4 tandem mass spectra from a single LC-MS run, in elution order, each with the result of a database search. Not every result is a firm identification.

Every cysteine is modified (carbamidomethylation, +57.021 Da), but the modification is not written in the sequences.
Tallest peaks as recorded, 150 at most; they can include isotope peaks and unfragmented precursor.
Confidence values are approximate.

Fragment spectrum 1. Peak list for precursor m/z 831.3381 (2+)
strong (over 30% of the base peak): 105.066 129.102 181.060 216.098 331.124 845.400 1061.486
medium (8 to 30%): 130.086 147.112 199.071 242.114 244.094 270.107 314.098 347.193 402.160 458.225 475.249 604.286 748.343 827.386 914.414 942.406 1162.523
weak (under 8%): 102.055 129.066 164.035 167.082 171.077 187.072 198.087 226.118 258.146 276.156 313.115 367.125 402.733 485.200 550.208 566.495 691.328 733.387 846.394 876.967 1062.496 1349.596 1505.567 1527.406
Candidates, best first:
  SQDATFS[Phospho]PGSEQAEK | 99%
Error: -0.1 ppm
Protein match: Zinc finger C3HC-type protein 1 (ZC3HC1, Q86WB0)
Precursor neutral mass: 1660.662 Da
Peak annotations: 102.055 E immonium; 129.102 y1-H2O; 130.086 y1-NH3; 147.112 y1; 187.072 internal DA; 198.087 b2-H2O; 199.071 b2-NH3; 216.098 b2; 242.114 internal PGS; 244.094 internal QD; 258.146 y2-H2O; 276.156 y2; 313.115 b3-H2O; 314.098 b3-NH3; 331.124 b3; 347.193 y3; 402.160 b4; 458.225 y4-NH3; 475.249 y4; 485.200 b5-H2O; 604.286 y5; 691.328 y6; 748.343 y7; 827.386 y8-H2O; 845.400 y8; 914.414 y9-H3PO4; 1061.486 y10-H3PO4; 1062.496 y10-H3PO4 isotope; 1162.523 y11-H3PO4

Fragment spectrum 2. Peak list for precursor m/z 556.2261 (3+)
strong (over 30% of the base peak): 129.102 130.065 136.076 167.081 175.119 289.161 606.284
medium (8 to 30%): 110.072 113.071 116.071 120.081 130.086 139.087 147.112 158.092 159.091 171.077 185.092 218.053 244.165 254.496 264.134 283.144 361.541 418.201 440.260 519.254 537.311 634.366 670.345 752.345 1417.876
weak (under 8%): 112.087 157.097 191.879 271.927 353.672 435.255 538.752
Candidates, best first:
  SPSRS[Phospho]S[Phospho]WLSTEGGR | 30%
  SPS[Phospho]RSS[Phospho]WLSTEGGR | 25%
  S[Phospho]PSRSS[Phospho]WLSTEGGR | 10%
  SPS[Phospho]RS[Phospho]SWLSTEGGR | 10%
  none of these | 25%
Same sequence; the site is what is uncertain.
Precursor neutral mass: 1665.656 Da
Peak annotations (best match): 112.087 R-NH3 immonium; 157.097 a2; 158.092 y1-NH3; 159.091 W immonium; 167.081 b2-H2O; 175.119 y1; 185.092 b2; 289.161 y3; 418.201 y4; 519.254 y5; 606.284 y6

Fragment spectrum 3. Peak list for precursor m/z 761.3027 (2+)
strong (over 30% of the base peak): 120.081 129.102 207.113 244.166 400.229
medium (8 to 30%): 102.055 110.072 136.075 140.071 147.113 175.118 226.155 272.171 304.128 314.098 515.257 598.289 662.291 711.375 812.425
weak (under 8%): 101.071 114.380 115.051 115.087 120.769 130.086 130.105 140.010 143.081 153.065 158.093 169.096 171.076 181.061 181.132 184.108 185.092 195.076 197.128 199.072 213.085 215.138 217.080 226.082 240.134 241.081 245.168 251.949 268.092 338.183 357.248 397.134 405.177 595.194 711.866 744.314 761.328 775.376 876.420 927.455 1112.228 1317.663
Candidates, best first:
  SFS[Phospho]EDTLM[Oxidation]DGPAR | 55%
  S[Phospho]FSEDTLM[Oxidation]DGPAR | 40%
Same sequence; the site is what is uncertain.
Protein match: SH2 domain-containing protein 3A (SH2D3A, Q9BRG2)
Precursor neutral mass: 1520.591 Da
Peak annotations (best match): 102.055 E immonium; 120.081 F immonium; 158.093 y1-NH3; 175.118 y1; 207.113 a2; 304.128 b3-H3PO4; 400.229 y4; 515.257 y5; 598.289 y6-CH4SO; 662.291 y6; 711.375 y7-CH4SO; 775.376 y7; 812.425 y8-CH4SO; 876.420 y8; 927.455 y9-CH4SO

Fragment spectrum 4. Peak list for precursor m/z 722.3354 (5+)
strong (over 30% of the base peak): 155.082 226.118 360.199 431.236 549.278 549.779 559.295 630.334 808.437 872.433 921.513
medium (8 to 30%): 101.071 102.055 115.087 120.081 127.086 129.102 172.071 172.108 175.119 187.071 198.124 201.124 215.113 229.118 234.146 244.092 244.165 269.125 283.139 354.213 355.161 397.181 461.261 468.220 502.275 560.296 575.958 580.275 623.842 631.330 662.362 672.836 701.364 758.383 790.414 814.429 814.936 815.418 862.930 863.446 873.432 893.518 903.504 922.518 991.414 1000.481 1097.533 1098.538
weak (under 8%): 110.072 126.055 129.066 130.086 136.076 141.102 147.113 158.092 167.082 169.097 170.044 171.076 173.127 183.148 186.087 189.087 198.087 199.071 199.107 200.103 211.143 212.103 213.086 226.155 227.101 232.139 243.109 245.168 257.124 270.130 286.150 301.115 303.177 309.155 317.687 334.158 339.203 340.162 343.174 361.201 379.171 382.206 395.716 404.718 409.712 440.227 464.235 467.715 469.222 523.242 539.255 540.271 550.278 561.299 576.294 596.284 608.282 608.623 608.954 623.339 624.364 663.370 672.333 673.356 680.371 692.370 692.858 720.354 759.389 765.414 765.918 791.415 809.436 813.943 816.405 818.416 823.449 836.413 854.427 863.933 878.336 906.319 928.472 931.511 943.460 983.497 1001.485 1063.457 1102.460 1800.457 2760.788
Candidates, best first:
  ESPRPLQLPGAEGPAIS[Phospho]DGEEGGGEPGAGGGAAGAAGAGR | 90%
Error: +1.9 ppm
Protein match: La-related protein 1 (LARP1, Q6PKG0)
Precursor neutral mass: 3606.641 Da
Peak annotations: 101.071 Q immonium; 102.055 a1; 127.086 internal PG-CO; 129.066 internal GA; 141.102 internal PA-CO; 155.082 internal PG; 158.092 y1-NH3; 169.097 internal PA; 172.071 internal GGG; 175.119 y1; 183.148 internal PL-CO; 186.087 internal GAG; 187.071 internal EG; 189.087 a2; 199.071 b2-H2O; 199.107 internal EP-CO; 200.103 internal GAA; 211.143 internal PL; 215.113 y2-NH3; 226.118 internal PGA; 227.101 internal EP; 232.139 y2; 243.109 internal GAGG; 244.092 internal EGG; 257.124 internal GGAA; 283.139 internal PGAG; 286.150 y3-NH3; 301.115 internal EGGG; 303.177 y3; 339.203 internal PLQ; 340.162 internal PGAGG; 343.174 y4-NH3; 355.161 internal PGAE; 360.199 y4; 361.201 y4 isotope; 395.716 b7-H2O²⁺; 397.181 internal PGAGGG; 404.718 b7²⁺; 431.236 y5; 461.261 b8²⁺; 502.275 y6; 549.278 y15²⁺; 549.779 y15²⁺ isotope; 550.278 y15²⁺ 2nd isotope; 559.295 y7; 560.296 y7 isotope; 561.299 y7 2nd isotope; 630.334 y8; 662.362 b6-H2O; 663.370 b6-H2O isotope; 680.371 b6; 701.364 y9; 758.383 y10; 759.389 y10 isotope; 790.414 b7-H2O; 791.415 b7-H2O isotope; 808.437 b7; 809.436 b7 isotope; 815.418 y11; 872.433 y12; 873.432 y12 isotope; 893.518 a8; 903.504 b8-H2O; 921.513 b8; 922.518 b8 isotope; 943.460 y13; 1000.481 y14; 1001.485 y14 isotope; 1097.533 y15; 1098.538 y15 isotope

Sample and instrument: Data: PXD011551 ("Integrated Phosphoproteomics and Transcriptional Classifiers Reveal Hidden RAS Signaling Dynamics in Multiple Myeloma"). The sample material stems from Homo sapiens. The sample: health: multiple myeloma; strain: MM.1S; extract: phosphopeptide enrichment (Fe3+-IMAC). The digesting enzyme was trypsin. These are HCD spectra acquired on Q Exactive Plus.